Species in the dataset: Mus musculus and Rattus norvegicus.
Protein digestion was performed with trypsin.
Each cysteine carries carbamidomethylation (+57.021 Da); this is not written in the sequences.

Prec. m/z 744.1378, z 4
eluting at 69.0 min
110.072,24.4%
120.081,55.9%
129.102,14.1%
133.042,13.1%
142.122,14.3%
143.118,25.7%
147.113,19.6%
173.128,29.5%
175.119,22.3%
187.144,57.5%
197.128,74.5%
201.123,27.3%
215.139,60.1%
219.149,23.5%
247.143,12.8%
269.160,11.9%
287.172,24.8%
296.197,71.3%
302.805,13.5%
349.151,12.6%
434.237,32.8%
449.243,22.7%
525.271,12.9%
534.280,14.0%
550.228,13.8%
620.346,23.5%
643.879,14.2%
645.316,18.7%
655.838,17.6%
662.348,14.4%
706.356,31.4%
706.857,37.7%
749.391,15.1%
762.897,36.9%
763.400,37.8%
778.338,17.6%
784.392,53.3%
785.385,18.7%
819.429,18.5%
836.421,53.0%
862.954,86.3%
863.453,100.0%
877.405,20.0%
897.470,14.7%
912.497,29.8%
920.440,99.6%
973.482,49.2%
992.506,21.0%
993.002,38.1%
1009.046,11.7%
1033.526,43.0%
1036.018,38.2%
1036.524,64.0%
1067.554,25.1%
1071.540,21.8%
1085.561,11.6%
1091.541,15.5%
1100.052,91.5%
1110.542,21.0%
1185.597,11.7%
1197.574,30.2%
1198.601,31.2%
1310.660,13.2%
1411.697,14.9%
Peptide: ITVFGSGIGASCVSLLTLSHHSEGLFQR
Confidence: very strong, 99%
PTMs: only the fixed ones; Error: +1.4 ppm; Explained intensity: 70%; Bond coverage: 19 of 27; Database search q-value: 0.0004; Precursor neutral mass: 2972.522 Da
Peaks accounted for:
110.072,24.4% "H immonium"
120.081,55.9% "F immonium"
129.102,14.1% "?"
133.042,13.1% "C(cam) immonium"
142.122,14.3% "?"
143.118,25.7% "?"
147.113,19.6% "?"
173.128,29.5% "int(TV-CO)"
175.119,22.3% "y(1)"
187.144,57.5% "a(2)"
197.128,74.5% "b(2)-H2O"
201.123,27.3% "int(TV)"
215.139,60.1% "b(2)"
219.149,23.5% "int(VF-CO)"
247.143,12.8% "int(VF)"
269.160,11.9% "?"
287.172,24.8% "?"
296.197,71.3% "b(3)-H2O"
302.805,13.5% "?"
349.151,12.6% "int(FGSG)"
434.237,32.8% "?"
449.243,22.7% "?"
525.271,12.9% "?"
534.280,14.0% "?"
550.228,13.8% "?"
620.346,23.5% "y(5)"
643.879,14.2% "?"
645.316,18.7% "?"
655.838,17.6% "y(11)++"
662.348,14.4% "b(7)"
706.356,31.4% "y(12)++"
706.857,37.7% "y(12)++ isotope"
749.391,15.1% "y(6)"
762.897,36.9% "y(13)++"
763.400,37.8% "y(13)++ isotope"
778.338,17.6% "?"
784.392,53.3% "?"
785.385,18.7% "?"
819.429,18.5% "y(14)++"
836.421,53.0% "y(7)"
862.954,86.3% "y(15)++"
863.453,100.0% "y(15)++ isotope"
877.405,20.0% "?"
897.470,14.7% "?"
912.497,29.8% "y(16)++"
920.440,99.6% "?"
973.482,49.2% "y(8)"
992.506,21.0% "y(17)++"
993.002,38.1% "y(17)++ isotope"
1009.046,11.7% "?"
1033.526,43.0% "?"
1036.018,38.2% "y(18)++"
1036.524,64.0% "y(18)++ isotope"
1067.554,25.1% "?"
1071.540,21.8% "y(19)++"
1085.561,11.6% "?"
1091.541,15.5% "y(20)-NH3++"
1100.052,91.5% "y(20)++"
1110.542,21.0% "y(9)"
1185.597,11.7% "?"
1197.574,30.2% "y(10)"
1198.601,31.2% "?"
1310.660,13.2% "y(11)"
1411.697,14.9% "y(12)"